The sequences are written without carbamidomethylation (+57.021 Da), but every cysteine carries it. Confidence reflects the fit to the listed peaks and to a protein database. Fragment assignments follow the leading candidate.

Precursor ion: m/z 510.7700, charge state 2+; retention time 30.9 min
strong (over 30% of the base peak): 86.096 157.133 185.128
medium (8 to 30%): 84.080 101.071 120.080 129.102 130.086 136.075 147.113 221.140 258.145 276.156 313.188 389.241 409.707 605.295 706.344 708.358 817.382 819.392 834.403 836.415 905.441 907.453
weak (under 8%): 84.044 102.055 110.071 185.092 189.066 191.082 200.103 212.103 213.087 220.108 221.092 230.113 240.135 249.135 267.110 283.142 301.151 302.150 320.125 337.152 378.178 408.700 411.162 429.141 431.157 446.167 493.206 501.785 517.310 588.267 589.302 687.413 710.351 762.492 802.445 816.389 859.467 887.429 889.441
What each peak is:
mz,ion
147.113,y1 +K
276.156,y2 +E
389.241,y3 +I
708.358,y5 +TW[Dioxidation]
836.415,y6 +Q
907.453,y7 +A
185.128,b2 +LA
313.188,b3 +Q
129.102,y1-18
130.086,y1-17
258.145,y2-18
589.302,y4-18
819.392,y6-17
409.707,y6-18^2+
889.441,y7-18
157.133,a2
200.103,internal AQ
212.103,internal QT-18
230.113,internal QT
283.142,internal AQT-18
301.151,internal AQT
320.125,internal TW[Dioxidation]
84.044,imm. E-18
84.080,imm. K-17
86.096,imm. L/I
101.071,imm. Q
102.055,imm. E
Peptide call: LAQTW[Dioxidation]IEK
How sure: probable, 90%
Also possible: none found
Modifications: dioxidation on W5 | Formula: C46H73N11O15 | Theoretical neutral mass: 1019.5288 Da | Precursor error: -3.2 ppm | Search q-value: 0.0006 | Neutral mass: 1019.525 Da | Stretches of unproven order: T4-W5

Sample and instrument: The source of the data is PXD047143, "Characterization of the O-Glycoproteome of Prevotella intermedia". Sample origin: Prevotella intermedia ATCC 25611 = DSM 20706. Recorded for this sample: strain: ATCC 25611. Proteins were cut into peptides with trypsin. Instrument for these spectra: Orbitrap Fusion Lumos.